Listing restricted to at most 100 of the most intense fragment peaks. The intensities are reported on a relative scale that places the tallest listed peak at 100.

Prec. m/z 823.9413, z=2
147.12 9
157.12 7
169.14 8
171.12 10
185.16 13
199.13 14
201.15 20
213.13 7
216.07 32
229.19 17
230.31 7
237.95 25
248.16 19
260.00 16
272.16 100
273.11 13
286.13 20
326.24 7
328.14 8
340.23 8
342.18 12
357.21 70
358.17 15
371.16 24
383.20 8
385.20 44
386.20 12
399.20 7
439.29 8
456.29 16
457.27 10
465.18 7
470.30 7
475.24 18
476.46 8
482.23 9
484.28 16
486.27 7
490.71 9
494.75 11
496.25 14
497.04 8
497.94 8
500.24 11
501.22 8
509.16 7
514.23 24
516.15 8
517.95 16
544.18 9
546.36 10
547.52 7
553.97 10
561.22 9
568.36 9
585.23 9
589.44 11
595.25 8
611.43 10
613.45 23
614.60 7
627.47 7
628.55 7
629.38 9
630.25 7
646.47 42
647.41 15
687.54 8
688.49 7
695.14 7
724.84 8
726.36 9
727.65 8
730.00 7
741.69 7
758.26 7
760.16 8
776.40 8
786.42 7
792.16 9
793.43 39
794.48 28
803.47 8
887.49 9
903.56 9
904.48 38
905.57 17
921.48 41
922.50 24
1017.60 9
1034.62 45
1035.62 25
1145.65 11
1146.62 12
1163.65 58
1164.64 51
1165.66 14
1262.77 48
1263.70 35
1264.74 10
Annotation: 147.12 y1+ | 157.12 b2+ | 248.16 y2+ | 272.16 b3+ | 357.21 a4+ | 385.20 b4+ | 386.20 b4+ M+1 | 456.29 a5+ | 475.24 y4+ | 484.28 b5+ | 517.95 y9++ | 589.44 y5+ | 595.25 b6-H2O+ | 613.45 b6+ | 614.60 b6+ M+1 | 629.38 y6-NH3+ | 646.47 y6+ | 647.41 y6+ M+1 | 726.36 b7+ | 776.40 y7-NH3+ | 793.43 y7+ | 904.48 y8-NH3+ | 905.57 y8-NH3+ M+1 | 921.48 y8+ | 922.50 y8+ M+1 | 1017.60 y9-NH3+ | 1034.62 y9+ | 1035.62 y9+ M+1 | 1145.65 y10-H2O+ | 1146.62 y10-NH3+ | 1163.65 y10+ | 1164.64 y10+ M+1 | 1262.77 y11+ | 1263.70 y11+ M+1
Peptide candidates:
1) VGDIVEIQFGNNITK [99%]
Modified residues: none
Elemental formula: C73H119N19O24
Monoisotopic mass: 1645.8675 Da
Cleavages seen: 12 of 14
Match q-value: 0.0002
Observed mass: 1645.868 Da
Order taken from the database: V1-G2, N12-I13

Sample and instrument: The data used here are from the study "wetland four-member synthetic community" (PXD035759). A four-species synthetic wetland community (cellulolytic fermenter, sulfate reducer, hydrogenotrophic and acetoclastic methanogens) was grown on cellulose for 7 days, with or without daily sulfate addition, to study cross-feeding and the response to sulfate intrusion. Experimental condition: organism: Ruminiclostridium cellulolyticum + Desulfovibrio vulgaris + Methanospirillum hungatei + Methanosaeta concilii; strain: H10 + Hildenborough + JF-1 + GP6; material: cells (quad-culture cell pellet); medium: modified VM medium with 10 g/L cellulose. Proteins were cut into peptides with trypsin. Instrument and fragmentation method: LTQ Orbitrap Elite, HCD. Fragment masses are of low resolution, good to about 0.5 m/z.